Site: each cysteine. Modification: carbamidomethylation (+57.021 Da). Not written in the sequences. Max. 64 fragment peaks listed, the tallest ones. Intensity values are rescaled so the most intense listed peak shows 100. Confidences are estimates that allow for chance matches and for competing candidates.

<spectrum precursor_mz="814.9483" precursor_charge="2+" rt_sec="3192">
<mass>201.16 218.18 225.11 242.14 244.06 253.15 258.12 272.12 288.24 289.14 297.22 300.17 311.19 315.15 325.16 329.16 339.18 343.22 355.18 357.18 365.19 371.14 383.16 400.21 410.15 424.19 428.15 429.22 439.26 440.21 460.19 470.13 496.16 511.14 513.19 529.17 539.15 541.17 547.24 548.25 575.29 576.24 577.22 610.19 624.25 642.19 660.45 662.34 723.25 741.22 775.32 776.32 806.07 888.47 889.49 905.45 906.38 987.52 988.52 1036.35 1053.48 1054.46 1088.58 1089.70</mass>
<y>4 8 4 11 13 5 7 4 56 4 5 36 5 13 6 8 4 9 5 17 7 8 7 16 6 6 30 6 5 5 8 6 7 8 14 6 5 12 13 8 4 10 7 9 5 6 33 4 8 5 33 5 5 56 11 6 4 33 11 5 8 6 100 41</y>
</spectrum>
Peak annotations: y10 = 1088.58, y8 = 888.47, y2 = 288.24, y10 isotope = 1089.70, b3 = 300.17, y9 = 987.52, y6 = 660.45, y7 = 775.32, b5 = 428.15, a5 = 400.21, a6 = 513.19, y5 = 547.24, b6 = 541.17, y8 isotope = 889.49, y9 isotope = 988.52, a4 = 343.22, y14++ or b8-H2O = 723.25, y4 = 460.19, b4 = 371.14, b5-H2O = 410.15, y5-H2O = 529.17, b5 isotope = 429.22, y7 isotope = 776.32, parent-H2O++ = 806.07, b7-H2O = 624.25, a3 = 272.12
Best candidate: LADAGITVIDLSGDLR, probability 99%
PTMs: none; Chemical formula: C70H121N19O25; Bonds covered: 11 of 15; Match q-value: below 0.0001; Species: Bacillus subtilis; Precursor neutral mass: 1627.882 Da

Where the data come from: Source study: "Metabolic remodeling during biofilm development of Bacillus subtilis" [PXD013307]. The sample derives from Bacillus subtilis subsp. subtilis NCIB 3610 = ATCC 6051 = DSM 10. Protease: trypsin. The fragments were produced by HCD. Fragment m/z values are accurate only to about 0.5.